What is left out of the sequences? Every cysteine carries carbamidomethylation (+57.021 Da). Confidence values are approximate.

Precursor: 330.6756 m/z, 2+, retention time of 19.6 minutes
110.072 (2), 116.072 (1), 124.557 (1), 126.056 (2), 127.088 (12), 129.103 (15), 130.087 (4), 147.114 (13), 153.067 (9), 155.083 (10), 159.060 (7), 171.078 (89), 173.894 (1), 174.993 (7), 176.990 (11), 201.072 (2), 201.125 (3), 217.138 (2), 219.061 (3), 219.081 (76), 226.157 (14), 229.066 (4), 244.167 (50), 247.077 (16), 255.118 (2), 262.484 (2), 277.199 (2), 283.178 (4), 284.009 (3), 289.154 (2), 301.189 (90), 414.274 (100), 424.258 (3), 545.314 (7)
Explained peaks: 147.11 -> y1 +K, 244.17 -> y2 +P, 301.19 -> y3 +G, 414.27 -> y4 +L, 545.31 -> y5 +M, 247.08 -> b2 +DM, 129.10 -> y1-H2O, 130.09 -> y1-NH3, 226.16 -> y2-H2O, 283.18 -> y3-H2O, 229.07 -> b2-H2O, 219.08 -> a2, 127.09 -> internal-GP-CO, 155.08 -> internal-GP
Match: DMLGPK
Chance of being right: 99%
Formula: C28H49N7O9S | Theoretical neutral mass: 659.3312 Da | Mass error: +8.2 ppm | Matched intensity: 73% | Bond coverage: 5 of 5 | Protein match: Fumarate hydratase, mitochondrial (FH, P07954) | Position in protein: 505-510 | Organism: Homo sapiens | Neutral mass: 659.337 Da | Order taken from the database: none

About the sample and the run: Species: Homo sapiens. The peptides result from digestion with trypsin. Ions fragmented via HCD.